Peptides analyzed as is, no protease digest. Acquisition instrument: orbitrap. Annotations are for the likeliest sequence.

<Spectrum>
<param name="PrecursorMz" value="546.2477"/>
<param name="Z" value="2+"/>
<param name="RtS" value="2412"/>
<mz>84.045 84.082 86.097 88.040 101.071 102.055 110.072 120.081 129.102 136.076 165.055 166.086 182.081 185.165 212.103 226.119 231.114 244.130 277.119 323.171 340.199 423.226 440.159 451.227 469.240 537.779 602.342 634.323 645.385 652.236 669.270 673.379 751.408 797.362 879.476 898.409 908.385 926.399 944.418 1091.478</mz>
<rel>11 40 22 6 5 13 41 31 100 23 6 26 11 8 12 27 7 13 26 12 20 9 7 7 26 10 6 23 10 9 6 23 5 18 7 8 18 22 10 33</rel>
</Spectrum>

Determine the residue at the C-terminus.
That is phenylalanine (F).

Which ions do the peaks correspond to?
166.09 = y1, 423.23 = y3, 634.32 = y5, 669.27 = b6, 797.36 = b7, 926.40 = b8, 277.12 = y2-H2O, 440.16 = b4-H2O, 652.24 = b6-NH3, 908.39 = b8-H2O, 84.05 = a1, 898.41 = a8, 340.20 = int(KPN), 469.24 = int(PNKE), 84.08 = Imm-K-NH3, 88.04 = Imm-D, 101.07 = Imm-Q, 102.06 = Imm-E, 120.08 = Imm-F

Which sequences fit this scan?
[-17.0265]-QCDKPNKEF, probability 99%

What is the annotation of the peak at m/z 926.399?
m/z 926.399 is due to b8, that is, the first 8 residues (QCDKPNKE), charge 1+.

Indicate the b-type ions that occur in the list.
b6, b7 and b8.

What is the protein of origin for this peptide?
NADH dehydrogenase [ubiquinone] 1 alpha subcomplex subunit 8 (NDUFA8, P51970), residues 35 to 43.

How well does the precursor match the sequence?
Calculated m/z 546.2449 implies an error of +5.0 ppm.